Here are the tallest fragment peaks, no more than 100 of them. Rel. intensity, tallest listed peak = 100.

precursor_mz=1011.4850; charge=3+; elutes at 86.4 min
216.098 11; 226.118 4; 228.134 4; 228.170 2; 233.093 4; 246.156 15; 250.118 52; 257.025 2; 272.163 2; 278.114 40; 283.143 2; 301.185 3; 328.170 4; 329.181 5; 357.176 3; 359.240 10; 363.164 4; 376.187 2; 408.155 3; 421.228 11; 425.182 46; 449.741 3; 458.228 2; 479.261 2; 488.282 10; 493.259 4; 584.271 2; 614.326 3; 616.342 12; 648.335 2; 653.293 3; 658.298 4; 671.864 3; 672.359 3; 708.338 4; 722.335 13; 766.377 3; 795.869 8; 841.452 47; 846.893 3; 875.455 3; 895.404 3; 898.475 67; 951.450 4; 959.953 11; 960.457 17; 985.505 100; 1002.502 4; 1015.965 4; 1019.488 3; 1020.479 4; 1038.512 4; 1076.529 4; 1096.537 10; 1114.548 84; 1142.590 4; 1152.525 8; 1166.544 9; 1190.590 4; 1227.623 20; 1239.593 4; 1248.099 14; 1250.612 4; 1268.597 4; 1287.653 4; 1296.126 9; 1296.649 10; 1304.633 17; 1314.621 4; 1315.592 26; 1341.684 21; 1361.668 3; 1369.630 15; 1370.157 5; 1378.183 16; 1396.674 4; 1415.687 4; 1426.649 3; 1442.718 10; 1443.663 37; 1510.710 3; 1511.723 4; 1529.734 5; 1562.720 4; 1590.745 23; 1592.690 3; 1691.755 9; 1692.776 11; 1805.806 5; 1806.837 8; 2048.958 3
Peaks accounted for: 246.16 [y2], 359.24 [y3], 488.28 [y4], 616.34 [y5], 841.45 [y7], 421.23 [y7²⁺], 898.48 [y8], 449.74 [y8²⁺], 985.51 [y9], 493.26 [y9²⁺], 1114.55 [y10], 1227.62 [y11], 614.33 [y11²⁺], 1341.68 [y12], 1442.72 [y13], 1076.53 [y18²⁺], 1190.59 [y20²⁺], 1248.10 [y21²⁺], 1304.63 [y22²⁺], 1378.18 [y23²⁺], 278.11 [b2], 425.18 [b3], 653.29 [b5], 766.38 [b6], 1152.53 [b9], 1315.59 [b10], 658.30 [b10²⁺], 1443.66 [b11], 722.34 [b11²⁺], 1590.75 [b12], 795.87 [b12²⁺], 1691.76 [b13], 1805.81 [b14], 959.95 [b15²⁺], 1096.54 [y10-H2O], 1239.59 [y21-NH3²⁺], 1296.13 [y22-NH3²⁺], 1369.63 [y23-NH3²⁺], 408.16 [b3-NH3], 1019.49 [b8-H2O], 1020.48 [b8-NH3], 1426.65 [b11-NH3], 951.45 [b15-NH3²⁺], 1015.97 [b16-NH3²⁺], 250.12 [a2], 1562.72 [a12], 216.10 [int(TN)], 226.12 [int(PQ)], 228.13 [int(NL)], 329.18 [int(TNL)], 357.18 [int(NLE)], 363.16 [int(FTN)], 376.19 [int(FLD)], 960.46 [b15²⁺ iso1]
Likeliest peptide: NYFLDIDRDYQFTNLESGPQQELAR 99%
Formula: C134H198N36O45 | Monoisotopic mass: 3031.4312 Da | Explained intensity: 85% | Cleavages seen: 20 of 24 | Taxon: Paracoccus denitrificans | Observed mass: 3031.433 Da

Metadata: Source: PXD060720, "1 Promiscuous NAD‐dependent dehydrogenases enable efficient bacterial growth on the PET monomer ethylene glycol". The sample was obtained from Paracoccus denitrificans SD1. Sample conditions: material: cells. The proteins underwent trypsin digestion. Measured on Orbitrap Exploris 480 (HCD).